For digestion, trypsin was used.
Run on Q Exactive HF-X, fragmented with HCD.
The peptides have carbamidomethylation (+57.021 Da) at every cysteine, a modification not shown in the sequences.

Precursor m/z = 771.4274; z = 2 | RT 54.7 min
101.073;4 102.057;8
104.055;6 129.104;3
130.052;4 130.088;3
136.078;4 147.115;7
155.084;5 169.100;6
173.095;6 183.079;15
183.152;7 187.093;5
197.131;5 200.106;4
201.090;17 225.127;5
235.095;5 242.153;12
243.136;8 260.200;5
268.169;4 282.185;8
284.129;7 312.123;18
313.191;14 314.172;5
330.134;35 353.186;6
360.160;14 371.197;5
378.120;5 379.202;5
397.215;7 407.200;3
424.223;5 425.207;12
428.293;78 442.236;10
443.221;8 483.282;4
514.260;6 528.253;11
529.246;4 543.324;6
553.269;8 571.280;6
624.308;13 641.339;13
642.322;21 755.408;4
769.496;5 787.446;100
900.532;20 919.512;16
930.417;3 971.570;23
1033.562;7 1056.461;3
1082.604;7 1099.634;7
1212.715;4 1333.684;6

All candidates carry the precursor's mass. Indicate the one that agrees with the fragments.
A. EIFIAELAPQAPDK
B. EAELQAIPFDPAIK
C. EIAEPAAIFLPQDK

Option: B; peptide: EAELQAIPFDPAIK.

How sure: 0.99
Peak annotations:
- 787.446: y(7)
- 428.293: y(4)
- 330.134: b(3)
- 971.570: y(9)
- 642.322: b(6)
- 900.532: y(8)
- 312.123: b(3)-H2O
- 201.090: b(2)
- 183.079: b(2)-H2O
- 313.191: internal LQA
- 360.160: internal PFD
- 641.339: internal PFDPAI
- 624.308: b(6)-H2O
- 425.207: b(4)-H2O
- 242.153: internal LQ
- 528.253: internal PFDPA
- 442.236: internal AELQ
- 553.269: b(5)-H2O
- 102.057: a(1)
- 243.136: internal EL
- 443.221: b(4)
- 282.185: internal AIP
- 1099.634: y(10)
- 1082.604: y(10)-NH3
- 397.215: internal DPAI
- 284.129: internal DPA
- 147.115: y(1)
- 173.095: a(2)
- 543.324: y(5)
- 353.186: internal ELQ-H2O
- 169.100: internal PA
- 571.280: b(5)
- 260.200: y(2)
- 371.197: internal ELQ
- 225.127: internal EL-H2O
- 200.106: internal QA
- 101.073: imm. Q
- 1212.715: y(11)
- 755.408: b(7)
- 129.104: y(1)-H2O
- 130.088: y(1)-NH3